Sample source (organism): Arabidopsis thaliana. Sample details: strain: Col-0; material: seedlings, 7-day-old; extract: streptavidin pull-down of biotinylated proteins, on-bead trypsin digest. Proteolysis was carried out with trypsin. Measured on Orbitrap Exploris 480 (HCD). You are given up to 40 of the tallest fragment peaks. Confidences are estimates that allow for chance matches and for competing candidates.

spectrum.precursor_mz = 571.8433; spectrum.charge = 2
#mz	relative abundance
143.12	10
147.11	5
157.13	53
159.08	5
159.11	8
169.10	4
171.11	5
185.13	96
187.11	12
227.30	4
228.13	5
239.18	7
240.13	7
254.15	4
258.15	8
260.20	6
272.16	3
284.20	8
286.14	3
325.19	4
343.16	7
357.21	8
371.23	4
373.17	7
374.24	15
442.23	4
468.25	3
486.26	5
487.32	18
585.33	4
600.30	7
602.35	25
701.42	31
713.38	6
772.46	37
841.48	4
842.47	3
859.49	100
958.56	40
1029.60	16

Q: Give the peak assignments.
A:
143.12	internal-AV-CO
147.11	y1
157.13	a2
159.08	internal-SA
159.11	internal-VS-CO
169.10	internal-VS-H2O
171.11	internal-AV
185.13	b2
187.11	internal-VS
228.13	internal-LN
240.13	internal-AVS-H2O
258.15	internal-AVS
260.20	y2
284.20	b3
286.14	internal-AVD
343.16	internal-DLN
357.21	y3-NH3
371.23	b4
373.17	internal-SAVD
374.24	y3
442.23	internal-VDLN
487.32	y4
585.33	y5-NH3
602.35	y5
701.42	y6
772.46	y7
841.48	y8-H2O
842.47	y8-NH3
859.49	y8
958.56	y9
1029.60	y10

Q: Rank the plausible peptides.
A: LAVSAVDLNLK
Match confidence: 99%